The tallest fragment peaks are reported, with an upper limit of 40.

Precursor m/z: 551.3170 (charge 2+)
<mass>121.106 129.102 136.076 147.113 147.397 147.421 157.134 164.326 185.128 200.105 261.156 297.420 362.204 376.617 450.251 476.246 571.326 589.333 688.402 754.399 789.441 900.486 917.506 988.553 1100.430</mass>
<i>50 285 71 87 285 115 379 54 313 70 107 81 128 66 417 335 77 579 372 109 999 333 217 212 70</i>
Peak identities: y1 +K at 147.113, y2 +N at 261.156, y3 +T at 362.204, y4 +N at 476.246, y5 +L at 589.333, y6 +V at 688.402, y7 +T at 789.441, y8 +Q at 917.506, y9 +A at 988.553, b2 +LA at 185.128, y1-H2O at 129.102, y5-H2O at 571.326, y8-NH3 at 900.486, y8-H2O^2+ at 450.251, a2 at 157.134, int AQ at 200.105
Proposed peptides:
- LAQTVLNTNK (99%)
PTMs: none
Mass error: +0.4 ppm
Backbone bonds with an ion: 9 of 9
Precursor neutral mass: 1100.619 Da
Order taken from the database: none

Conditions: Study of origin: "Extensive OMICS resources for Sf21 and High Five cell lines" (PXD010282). Species in the dataset: Spodoptera frugiperda and Trichoplusia ni. Sample details: strain: High Five; material: cells; extract: tryptic peptides, high pH reversed-phase prefractionated; method: MaxQuant Andromeda peak list, HCD FTMS. The digestion used trypsin. Charge deconvolution was applied to those fragments whose charge was readable.